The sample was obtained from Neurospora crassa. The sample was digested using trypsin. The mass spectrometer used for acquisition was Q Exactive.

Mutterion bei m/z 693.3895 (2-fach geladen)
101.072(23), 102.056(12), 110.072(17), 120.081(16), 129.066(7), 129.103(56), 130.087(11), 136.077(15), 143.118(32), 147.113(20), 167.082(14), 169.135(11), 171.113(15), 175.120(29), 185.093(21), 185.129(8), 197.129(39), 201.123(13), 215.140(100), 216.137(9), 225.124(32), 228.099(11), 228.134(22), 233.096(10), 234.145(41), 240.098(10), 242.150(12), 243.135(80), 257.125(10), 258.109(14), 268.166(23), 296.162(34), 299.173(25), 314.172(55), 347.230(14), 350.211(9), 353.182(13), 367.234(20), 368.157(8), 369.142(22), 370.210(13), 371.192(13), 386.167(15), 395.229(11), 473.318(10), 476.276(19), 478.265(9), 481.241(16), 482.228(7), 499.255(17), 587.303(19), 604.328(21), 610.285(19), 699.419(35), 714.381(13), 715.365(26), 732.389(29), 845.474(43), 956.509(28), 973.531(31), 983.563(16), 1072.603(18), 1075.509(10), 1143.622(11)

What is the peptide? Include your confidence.
  ELAVQIQQEISK (confidence 0.99)

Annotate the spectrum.
215.140 = a2, 243.135 = b2, 129.103 = y1-H2O, 314.172 = b3, 845.474 = y7, 234.145 = y2, 296.162 = b3-H2O, 143.118 = int AV-CO, 225.124 = b2-H2O, 973.531 = y8, 732.389 = y6, 956.509 = y8-NH3, 715.365 = y6-NH3, 299.173 = int AVQ, 101.072 = Imm-Q, 228.134 = int VQ, 604.328 = y5, 147.113 = y1, 587.303 = y5-NH3, 476.276 = y4, 1072.603 = y9, 499.255 = int IQQE, 171.113 = int AV, 386.167 = int QQE, 258.109 = int QE, 347.230 = y3, 714.381 = y6-H2O, 353.182 = int QEI-H2O, 370.210 = int QIQ, 201.123 = int IS, 371.192 = int QEI, 102.056 = a1, 242.150 = int QI, 130.087 = y1-NH3, 395.229 = b4-H2O, 240.098 = int QE-H2O, 257.125 = int QQ, 478.265 = y8-H2O++, 216.137 = y2-H2O, 368.157 = int QQE-H2O, 185.129 = int LA

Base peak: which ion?
Peak m/z 215.140 -> a2: the first 2 residues (EL), charge 1+, minus CO.

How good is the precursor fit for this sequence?
Theoretical m/z 693.3854; mass error +6.0 ppm.

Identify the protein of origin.
ATP-dependent RNA helicase dbp2 (drh-1, Q7SBC6), residues 216 to 227.

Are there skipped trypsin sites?
Count: 0.